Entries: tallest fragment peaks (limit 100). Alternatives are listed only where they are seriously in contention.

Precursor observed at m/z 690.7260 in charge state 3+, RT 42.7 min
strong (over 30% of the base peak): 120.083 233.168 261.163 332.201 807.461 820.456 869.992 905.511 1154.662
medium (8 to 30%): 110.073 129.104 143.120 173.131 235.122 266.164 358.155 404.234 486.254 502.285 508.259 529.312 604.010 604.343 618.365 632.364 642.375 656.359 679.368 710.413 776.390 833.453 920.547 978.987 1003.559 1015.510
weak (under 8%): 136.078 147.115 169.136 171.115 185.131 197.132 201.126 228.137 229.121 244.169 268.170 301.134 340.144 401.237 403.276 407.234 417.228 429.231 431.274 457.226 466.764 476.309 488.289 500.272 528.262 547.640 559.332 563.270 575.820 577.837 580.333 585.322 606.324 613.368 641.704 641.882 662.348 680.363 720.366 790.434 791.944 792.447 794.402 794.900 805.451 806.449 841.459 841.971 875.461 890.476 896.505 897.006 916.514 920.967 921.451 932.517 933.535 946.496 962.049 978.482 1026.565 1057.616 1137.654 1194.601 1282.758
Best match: FLAVGYHKPHIPFRYPK
Probability correct: 99%
Molecular formula: C103H148N26O20
Monoisotopic mass: 2069.1363 Da
Error: +9.6 ppm
Backbone bonds with an ion: 14 of 16
Organism: Homo sapiens
Residues the ladder does not order: P12-R14
Assigned peaks: 807.461: y6, 233.168: a2, 905.511: y15²⁺, 261.163: b2, 1154.662: y9, 120.083: imm F, 820.456: y13²⁺, 332.201: b3, 869.992: y14²⁺, 266.164: HK internal, 604.343: y15³⁺ M+1, 110.073: imm H, 604.010: y15³⁺, 129.104: y1-H2O, 710.413: y11²⁺, 529.312: y8²⁺, 143.120: AV-CO internal, 486.254: GYHK internal, 632.364: b11²⁺, 358.155: GYH internal, 920.547: y7, 404.234: y6²⁺, 235.122: PH internal, 962.049: y16²⁺, 641.704: y16³⁺, 792.447: y12²⁺ M+1, 790.434: y6-NH3, 791.944: y12²⁺, 577.837: y9²⁺, 580.333: y14³⁺, 641.882: y10²⁺, 897.006: y15-NH3²⁺, 429.231: YHK internal, 1282.758: y10, 403.276: a4, 488.289: b5, 171.115: AV internal, 244.169: y2, 1057.616: y8, 575.820: b10²⁺, 401.237: PFR internal, 136.078: imm Y, 185.131: LA internal, 147.115: y1, 417.228: RYP internal, 301.134: YH internal, 916.514: b8, 228.137: AVG internal, 457.226: VGYH internal, 407.234: y3, 431.274: b4

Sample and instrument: The biological material was derived from Homo sapiens. The spectra were recorded with HCD fragmentation.